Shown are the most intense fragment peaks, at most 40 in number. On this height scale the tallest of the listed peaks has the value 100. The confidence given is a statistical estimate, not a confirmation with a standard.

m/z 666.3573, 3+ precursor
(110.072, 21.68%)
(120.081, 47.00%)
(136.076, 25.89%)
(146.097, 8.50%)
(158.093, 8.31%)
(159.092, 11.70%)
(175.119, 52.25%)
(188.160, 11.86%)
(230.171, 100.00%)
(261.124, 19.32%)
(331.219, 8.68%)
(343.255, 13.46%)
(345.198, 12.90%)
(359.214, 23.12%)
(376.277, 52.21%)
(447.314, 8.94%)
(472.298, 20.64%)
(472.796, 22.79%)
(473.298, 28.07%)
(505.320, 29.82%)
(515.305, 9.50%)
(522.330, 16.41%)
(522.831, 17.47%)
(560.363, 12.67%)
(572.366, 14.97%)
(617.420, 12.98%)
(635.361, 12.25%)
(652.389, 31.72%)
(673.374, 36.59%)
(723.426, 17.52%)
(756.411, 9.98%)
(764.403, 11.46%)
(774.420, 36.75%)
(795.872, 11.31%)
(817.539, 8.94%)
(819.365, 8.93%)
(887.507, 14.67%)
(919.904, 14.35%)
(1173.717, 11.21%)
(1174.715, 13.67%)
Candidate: [+229.1629]-QSLDTIGGSDAAFEK[+229.1629]
Probability: 99%
Modified residues: a TMT 6/10/11-plex tag on the N-terminus and a TMT 6/10/11-plex tag on K15 | Monoisotopic mass: 1996.0519 Da | Explained intensity: 46% | Backbone bonds with an ion: 7 of 14 | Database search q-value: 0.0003 | From protein: DNA-directed RNA polymerase II subunit RPB1 (RPO21, P04050) | Protein's organism: Saccharomyces cerevisiae | Observed mass: 1996.050 Da | Residues whose order the peaks leave open: Q1-D4, G7-A11
Explained peaks: immonium F (120.081), intact tag (230.171), y1 (376.277), y2 (505.320), y3-NH3 (635.361), y3 (652.389), b4 (673.374), y4 (723.426), b5-H2O (756.411), b5 (774.420), b6 (887.507)

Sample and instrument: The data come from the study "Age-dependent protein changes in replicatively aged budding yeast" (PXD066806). The analysed material came from Saccharomyces cerevisiae. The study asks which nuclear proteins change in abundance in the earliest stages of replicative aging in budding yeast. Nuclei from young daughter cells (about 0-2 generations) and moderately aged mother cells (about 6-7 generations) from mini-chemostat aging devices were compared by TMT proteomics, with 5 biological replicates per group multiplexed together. Conditions of this sample: strain: BY4743 (diploid); material: isolated nuclei. enzyme=trypsin. Measured on Q Exactive.